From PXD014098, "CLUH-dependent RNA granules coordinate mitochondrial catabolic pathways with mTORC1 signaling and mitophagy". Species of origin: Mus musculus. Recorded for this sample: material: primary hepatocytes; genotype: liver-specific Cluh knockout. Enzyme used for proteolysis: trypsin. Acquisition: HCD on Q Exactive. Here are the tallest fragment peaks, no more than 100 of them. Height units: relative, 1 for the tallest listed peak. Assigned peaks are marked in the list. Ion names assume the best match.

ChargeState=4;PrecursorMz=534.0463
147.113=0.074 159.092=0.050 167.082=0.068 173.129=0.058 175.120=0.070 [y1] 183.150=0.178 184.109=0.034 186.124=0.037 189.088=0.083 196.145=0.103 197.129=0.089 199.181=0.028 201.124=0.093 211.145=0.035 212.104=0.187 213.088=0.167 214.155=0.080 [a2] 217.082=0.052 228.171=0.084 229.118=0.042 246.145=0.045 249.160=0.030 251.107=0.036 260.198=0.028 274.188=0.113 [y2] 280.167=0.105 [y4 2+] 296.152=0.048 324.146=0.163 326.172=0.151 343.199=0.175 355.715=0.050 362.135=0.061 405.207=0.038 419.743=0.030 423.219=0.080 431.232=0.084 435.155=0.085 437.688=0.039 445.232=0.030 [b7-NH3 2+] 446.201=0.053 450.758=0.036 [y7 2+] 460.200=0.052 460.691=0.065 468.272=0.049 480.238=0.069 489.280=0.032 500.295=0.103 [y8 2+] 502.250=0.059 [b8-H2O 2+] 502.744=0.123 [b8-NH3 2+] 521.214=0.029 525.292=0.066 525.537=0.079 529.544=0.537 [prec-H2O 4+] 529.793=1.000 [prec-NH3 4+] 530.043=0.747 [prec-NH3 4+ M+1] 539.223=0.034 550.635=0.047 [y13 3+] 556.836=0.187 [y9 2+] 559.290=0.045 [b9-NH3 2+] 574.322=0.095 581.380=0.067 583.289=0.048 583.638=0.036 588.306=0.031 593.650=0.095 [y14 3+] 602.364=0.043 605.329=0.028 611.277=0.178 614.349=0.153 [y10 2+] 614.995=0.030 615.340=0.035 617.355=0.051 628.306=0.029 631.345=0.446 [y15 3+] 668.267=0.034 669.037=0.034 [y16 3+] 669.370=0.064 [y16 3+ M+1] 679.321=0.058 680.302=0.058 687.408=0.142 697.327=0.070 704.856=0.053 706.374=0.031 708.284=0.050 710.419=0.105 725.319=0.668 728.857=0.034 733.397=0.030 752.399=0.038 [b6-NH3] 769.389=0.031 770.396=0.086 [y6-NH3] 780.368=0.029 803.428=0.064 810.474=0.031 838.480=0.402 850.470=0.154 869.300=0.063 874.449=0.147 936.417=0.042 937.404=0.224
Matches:
- QILEREHDLVLPMREVR: near certain
Precursor error: +1.7 ppm
Bonds covered: 11 of 16
From protein: Fatty acid synthase (Fasn, P19096)
Taxon: Mus musculus
Order not fixed by the main ion series: R5-H7, L11-M13, R14-E15
Probable co-eluting peptide: HWVGMNPNL (2+), giving y2 = 246.145 | b2 = 324.146 | y3 = 343.199 | b4 = 480.238 | b5 = 611.277 | b6 = 725.319 | b8 = 936.417